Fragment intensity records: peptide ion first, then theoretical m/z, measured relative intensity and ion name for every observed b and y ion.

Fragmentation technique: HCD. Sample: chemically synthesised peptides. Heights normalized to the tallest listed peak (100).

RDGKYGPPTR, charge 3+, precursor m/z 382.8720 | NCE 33
mz[175.119]=27 (y1)
mz[187.113]=2 (y3²⁺)
mz[229.130]=1 (b4²⁺)
mz[235.640]=26 (y4²⁺)
mz[264.150]=1 (y5²⁺)
mz[272.135]=16 (b2)
mz[276.167]=6 (y2)
mz[310.661]=9 (b5²⁺)
mz[329.157]=19 (b3)
mz[339.172]=9 (b6²⁺)
mz[373.219]=100 (y3)
mz[387.698]=2 (b7²⁺)
mz[436.225]=2 (b8²⁺)
mz[457.252]=50 (b4)
mz[470.272]=49 (y4)
mz[527.294]=79 (y5)
mz[620.315]=4 (b5)
mz[677.337]=11 (b6)
mz[690.357]=17 (y6)

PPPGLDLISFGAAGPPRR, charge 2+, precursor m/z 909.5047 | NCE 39
mz[175.119]=97 (y1)
mz[195.113]=12 (b2)
mz[577.298]=11 (b6)
mz[582.347]=12 (y5)
mz[621.359]=31 (y12²⁺)
mz[678.873]=9 (y13²⁺)
mz[763.926]=17 (y15²⁺)
mz[781.443]=13 (y8)
mz[812.452]=68 (y16²⁺)
mz[860.978]=100 (y17²⁺)
mz[1015.543]=23 (y10)
mz[1241.711]=23 (y12)
mz[1623.897]=14 (y16)

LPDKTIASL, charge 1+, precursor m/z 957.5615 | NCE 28
mz[211.144]=7 (b2)
mz[326.171]=8 (b3)
mz[454.266]=43 (b4)
mz[555.314]=44 (b5)
mz[632.398]=13 (y6)
mz[668.398]=64 (b6)
mz[739.435]=100 (b7)
mz[747.425]=5 (y7)
mz[826.467]=51 (b8)
mz[844.477]=18 (y8)

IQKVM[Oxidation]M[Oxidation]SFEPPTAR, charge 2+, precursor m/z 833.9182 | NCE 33
mz[175.119]=12 (y1)
mz[242.150]=42 (b2)
mz[370.245]=11 (b3)
mz[469.313]=20 (b4)
mz[541.309]=100 (y5)
mz[670.352]=8 (y6)
mz[713.347]=18 (y12²⁺)
mz[817.420]=8 (y7)
mz[904.452]=20 (y8)
mz[1198.523]=11 (y10)